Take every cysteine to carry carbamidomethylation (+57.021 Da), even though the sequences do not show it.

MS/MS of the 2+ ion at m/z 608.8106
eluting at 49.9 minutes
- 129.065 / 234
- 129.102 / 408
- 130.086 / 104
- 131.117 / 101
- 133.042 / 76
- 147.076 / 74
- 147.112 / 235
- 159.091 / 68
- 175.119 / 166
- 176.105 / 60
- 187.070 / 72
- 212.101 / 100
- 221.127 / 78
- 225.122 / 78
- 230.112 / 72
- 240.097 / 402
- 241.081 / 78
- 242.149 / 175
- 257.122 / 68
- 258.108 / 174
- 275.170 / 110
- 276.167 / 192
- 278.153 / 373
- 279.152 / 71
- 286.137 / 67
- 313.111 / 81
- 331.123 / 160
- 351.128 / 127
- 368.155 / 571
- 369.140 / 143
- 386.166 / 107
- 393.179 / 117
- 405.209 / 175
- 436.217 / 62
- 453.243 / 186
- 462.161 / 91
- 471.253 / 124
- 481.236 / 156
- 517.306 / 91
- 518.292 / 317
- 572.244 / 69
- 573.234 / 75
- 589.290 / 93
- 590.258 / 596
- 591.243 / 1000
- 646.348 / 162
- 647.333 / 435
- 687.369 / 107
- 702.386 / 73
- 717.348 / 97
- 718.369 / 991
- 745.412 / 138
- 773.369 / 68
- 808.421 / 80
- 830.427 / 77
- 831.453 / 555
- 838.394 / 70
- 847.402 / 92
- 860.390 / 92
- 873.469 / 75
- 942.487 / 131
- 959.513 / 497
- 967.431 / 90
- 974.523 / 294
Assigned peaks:
175.119: y1
276.167: y2
405.209: y3
518.292: y4
647.333: y5
718.369: y6
831.453: y7
959.513: y8
258.108: b2
386.166: b3
942.487: y8-NH3
471.253: y8-H2O^2
240.097: b2-H2O
241.081: b2-NH3
368.155: b3-H2O
369.140: b3-NH3
481.236: b4-H2O
230.112: a2
242.149: internal-QL
257.122: internal-QQ
Top candidate: EQQLAEIETR (very high, 99%)
Mods: none
Calculated monoisotopic mass: 1215.6095 Da
Cleavages seen: 8 of 9
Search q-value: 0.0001
Taxon: Cricetulus griseus
Measured neutral mass: 1215.607 Da
Residues whose order the peaks leave open: E1-Q2

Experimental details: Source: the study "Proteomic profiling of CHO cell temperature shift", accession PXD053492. Sample: Cricetulus griseus. The sample: strain: CHO-K1 (monoclonal antibody producing); material: cells; medium: SFM-II; treatment: temperature shift to 31 °C. Peptides were produced with trypsin as the protease. The measurements used Orbitrap Eclipse as the mass spectrometer and HCD for fragmentation.